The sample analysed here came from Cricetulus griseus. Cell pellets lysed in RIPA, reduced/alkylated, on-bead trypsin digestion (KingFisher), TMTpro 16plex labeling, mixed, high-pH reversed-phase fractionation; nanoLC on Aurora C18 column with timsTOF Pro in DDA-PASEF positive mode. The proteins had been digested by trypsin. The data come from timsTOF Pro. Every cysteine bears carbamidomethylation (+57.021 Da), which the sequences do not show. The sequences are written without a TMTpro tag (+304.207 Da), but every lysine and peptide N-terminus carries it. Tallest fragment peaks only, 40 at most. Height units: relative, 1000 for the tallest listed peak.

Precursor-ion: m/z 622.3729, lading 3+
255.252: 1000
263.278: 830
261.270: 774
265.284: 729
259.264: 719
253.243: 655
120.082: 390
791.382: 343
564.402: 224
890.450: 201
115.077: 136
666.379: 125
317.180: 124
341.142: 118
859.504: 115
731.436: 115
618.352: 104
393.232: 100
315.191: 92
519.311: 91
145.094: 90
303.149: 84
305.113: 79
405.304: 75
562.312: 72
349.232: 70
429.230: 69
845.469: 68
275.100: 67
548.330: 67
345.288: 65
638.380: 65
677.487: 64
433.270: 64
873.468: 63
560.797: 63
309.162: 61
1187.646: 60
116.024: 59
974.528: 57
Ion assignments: [(564.402, "y2 +LK"), (677.487, "y3 +I"), (433.270, "b1 +Q"), (562.312, "b2 +E"), (791.382, "b4 +ND"), (890.450, "b5 +V")]
Top hit: QENDVINAILK - fairly confident, 90%
Modified residues: only the fixed ones
Formula: C70[13C]14H143N17[15N]4O25
Error: +2.9 ppm
Explained intensity: 12%
Bond coverage: 6 of 10
Measured neutral mass: 1864.097 Da
Residues the ladder does not order: N3-D4, I6-A8, L10-K11
Probable second peptide in the scan: VDFPQDQLTALTGR [z=3] - b2 519.311, y6 618.352, b3 666.379, y7 731.436, y9 974.528